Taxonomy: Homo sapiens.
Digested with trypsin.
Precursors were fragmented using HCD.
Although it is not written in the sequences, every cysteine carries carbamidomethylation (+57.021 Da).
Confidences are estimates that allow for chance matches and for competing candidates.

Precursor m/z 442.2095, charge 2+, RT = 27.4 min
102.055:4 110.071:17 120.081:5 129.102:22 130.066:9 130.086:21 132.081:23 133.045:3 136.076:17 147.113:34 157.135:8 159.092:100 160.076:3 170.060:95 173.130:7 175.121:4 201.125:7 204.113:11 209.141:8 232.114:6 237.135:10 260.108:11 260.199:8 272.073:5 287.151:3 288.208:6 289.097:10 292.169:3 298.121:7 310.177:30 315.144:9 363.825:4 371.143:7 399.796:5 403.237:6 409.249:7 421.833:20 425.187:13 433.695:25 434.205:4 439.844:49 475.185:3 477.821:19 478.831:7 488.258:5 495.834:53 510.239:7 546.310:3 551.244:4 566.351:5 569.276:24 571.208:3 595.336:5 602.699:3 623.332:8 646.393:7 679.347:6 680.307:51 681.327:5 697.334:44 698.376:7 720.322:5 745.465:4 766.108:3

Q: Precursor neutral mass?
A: The m/z less the proton mass (1.00728), all multiplied by 2, is 882.404 Da.

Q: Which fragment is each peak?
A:
147.11,y1 +K
310.18,y2 +Y
409.25,y3 +V
569.28,y4 +C
697.33,y5 +Q
315.14,b2 +WQ
129.10,y1-H2O
130.09,y1-NH3
680.31,y5-NH3
298.12,b2-NH3
287.15,a2
433.70,p-NH3++
232.11,int. CV-CO
260.11,int. CV
289.10,int. QC
133.05,imm. C(cam)
136.08,imm. Y
159.09,imm. W

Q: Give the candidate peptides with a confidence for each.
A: WQCVYK
Match confidence: confident, 99%

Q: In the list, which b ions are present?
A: b2.

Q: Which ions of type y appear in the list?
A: y1, y2, y3, y4 and y5.